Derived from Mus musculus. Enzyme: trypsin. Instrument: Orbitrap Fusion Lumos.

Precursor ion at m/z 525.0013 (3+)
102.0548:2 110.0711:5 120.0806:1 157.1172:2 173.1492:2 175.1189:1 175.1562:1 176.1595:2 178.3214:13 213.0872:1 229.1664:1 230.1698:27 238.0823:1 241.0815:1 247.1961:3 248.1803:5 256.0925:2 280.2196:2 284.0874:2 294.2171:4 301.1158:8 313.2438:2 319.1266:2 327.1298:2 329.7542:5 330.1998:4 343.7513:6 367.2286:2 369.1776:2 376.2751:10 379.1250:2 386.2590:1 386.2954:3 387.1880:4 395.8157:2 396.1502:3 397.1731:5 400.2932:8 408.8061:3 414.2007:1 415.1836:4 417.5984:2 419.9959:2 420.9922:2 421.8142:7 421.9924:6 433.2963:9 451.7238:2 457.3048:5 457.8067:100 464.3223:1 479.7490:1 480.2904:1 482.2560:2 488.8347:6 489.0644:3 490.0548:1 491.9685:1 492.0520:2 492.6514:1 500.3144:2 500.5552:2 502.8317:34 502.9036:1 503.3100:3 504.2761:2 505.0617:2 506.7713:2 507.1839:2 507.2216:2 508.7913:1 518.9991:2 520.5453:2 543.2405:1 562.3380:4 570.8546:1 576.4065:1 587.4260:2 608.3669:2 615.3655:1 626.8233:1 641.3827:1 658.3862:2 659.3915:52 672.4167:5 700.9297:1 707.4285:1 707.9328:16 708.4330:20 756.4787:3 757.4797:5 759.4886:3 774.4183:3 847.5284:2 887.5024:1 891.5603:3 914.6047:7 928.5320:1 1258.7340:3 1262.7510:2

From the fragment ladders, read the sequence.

The neutral mass is 1571.982 Da for the 3+ precursor at m/z 525.0013.

y ions: C-terminus first, starting mass water plus a proton (19.018):
y1 376.2751: +357.2573 = K(+229.16)
y2 433.2963: +57.0212 = G
y3 562.3380: +129.0417 = E
y4 659.3915: +97.0535 = P
y5 774.4183: +115.0268 = D
y6 887.5024: +113.0841 = L/I
Step from the last y ion to MH+: 685.49 = possibly K(+229.16) + V, after taking off the terminal +229.16

Stepping through the b ions from the N-terminus, beginning from a proton (1.007):
b1 587.4260: +586.4187 = K(+229.16) with the terminal +229.16
b ion 914.6047: +327.1787 = an unassigned stretch

b 587.4260 plus y 887.5024 differs from the neutral mass plus two protons by 99.07 = V

(tmt)-K(tmt)VLDPEGK(tmt) is the matched peptide, and its calculated mass is 1571.986 Da. Caveat: nothing in these steps tells L from I.

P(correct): 99%
Explained peaks: 376.2751 = y1, 433.2963 = y2, 562.3380 = y3, 659.3915 = y4, 330.1998 = y4++, 774.4183 = y5, 887.5024 = y6, 587.4260 = b1, 294.2171 = b1++, 343.7513 = b2++, 400.2932 = b3++, 914.6047 = b4, 457.8067 = b4++, 570.8546 = b6++, 641.3827 = y4-H2O, 518.9991 = parent-H2O+++, 213.0872 = internal DP, 102.0548 = immonium E, 230.1698 = whole tag